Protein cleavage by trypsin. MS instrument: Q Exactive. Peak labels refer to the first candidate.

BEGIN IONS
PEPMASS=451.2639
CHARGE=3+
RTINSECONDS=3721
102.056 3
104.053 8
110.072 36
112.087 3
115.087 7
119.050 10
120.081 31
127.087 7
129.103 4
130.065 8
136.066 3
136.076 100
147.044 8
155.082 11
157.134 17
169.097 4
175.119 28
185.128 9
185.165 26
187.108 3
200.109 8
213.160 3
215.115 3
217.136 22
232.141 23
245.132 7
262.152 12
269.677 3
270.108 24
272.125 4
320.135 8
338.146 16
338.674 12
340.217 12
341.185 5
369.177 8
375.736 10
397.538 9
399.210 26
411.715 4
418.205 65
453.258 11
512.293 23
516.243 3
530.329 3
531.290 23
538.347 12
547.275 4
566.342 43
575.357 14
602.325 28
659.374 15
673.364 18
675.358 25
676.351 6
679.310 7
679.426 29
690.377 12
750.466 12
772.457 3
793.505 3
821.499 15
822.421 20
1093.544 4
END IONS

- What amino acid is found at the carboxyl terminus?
  Arginine, i.e. R.

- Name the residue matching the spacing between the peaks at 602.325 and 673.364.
  The spacing of 71.039 matches alanine (A), whose residue mass is 71.037.

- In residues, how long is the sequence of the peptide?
  Peptide length = 13 residues.

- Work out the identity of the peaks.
  y1 (175.119), y2 (232.141), y4 (418.205), y5 (531.290), y6 (602.325), y7 (673.364), b4 (453.258), b5 (566.342), b6 (679.426), b6(2+) (340.217), b7 (750.466), b7(2+) (375.736), b8 (821.499), y2-17 (215.115), a5 (538.347), a8 (793.505), E immonium (102.056), R-17 immonium (112.087)

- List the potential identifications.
  - QRPAILAALGEGR (confidence 99%)

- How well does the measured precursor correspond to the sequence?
  The computed m/z is 451.2650; the error is therefore -2.4 ppm.

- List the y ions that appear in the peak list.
  y1, y2, y4, y5, y6 and y7.